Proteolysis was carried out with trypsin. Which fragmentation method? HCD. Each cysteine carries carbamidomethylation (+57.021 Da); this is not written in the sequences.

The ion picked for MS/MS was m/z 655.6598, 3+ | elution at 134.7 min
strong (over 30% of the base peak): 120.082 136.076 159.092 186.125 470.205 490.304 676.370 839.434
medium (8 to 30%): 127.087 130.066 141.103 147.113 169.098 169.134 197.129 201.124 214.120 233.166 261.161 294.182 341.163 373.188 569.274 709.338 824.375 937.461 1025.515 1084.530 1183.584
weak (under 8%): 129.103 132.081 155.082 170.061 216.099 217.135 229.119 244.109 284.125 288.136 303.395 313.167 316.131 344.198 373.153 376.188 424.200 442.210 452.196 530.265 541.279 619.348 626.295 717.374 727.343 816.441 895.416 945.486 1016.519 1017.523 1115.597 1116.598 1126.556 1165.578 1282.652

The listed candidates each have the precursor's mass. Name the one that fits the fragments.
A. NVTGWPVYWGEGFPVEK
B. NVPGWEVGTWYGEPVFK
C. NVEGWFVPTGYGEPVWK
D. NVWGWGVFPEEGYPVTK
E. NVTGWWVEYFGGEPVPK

B, sequence NVPGWEVGTWYGEPVFK. The b and y ion matches total 4 for A, 12 for B, 2 for C, 2 for D and 2 for E.

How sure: 99%
Peak identities: 120.08 = immonium F, 127.09 = int(PG-CO), 129.10 = y1-H2O, 136.08 = immonium Y, 147.11 = y1, 155.08 = int(PG), 159.09 = immonium W, 186.13 = a2, 197.13 = y3++, 201.12 = int(EV-CO), 214.12 = b2, 229.12 = int(EV), 244.11 = int(GW), 284.13 = int(GEP), 288.14 = int(TW), 294.18 = y2, 316.13 = int(WE), 341.16 = int(PGW), 344.20 = int(PVF), 373.15 = int(GWE), 470.21 = int(PGWE), 490.30 = y4, 569.27 = int(PGWEV), 619.35 = y5, 626.30 = int(PGWEVG), 676.37 = y6, 839.43 = y7, 1025.52 = y8, 1126.56 = y9, 1165.58 = y10-H2O, 1183.58 = y10, 1282.65 = y11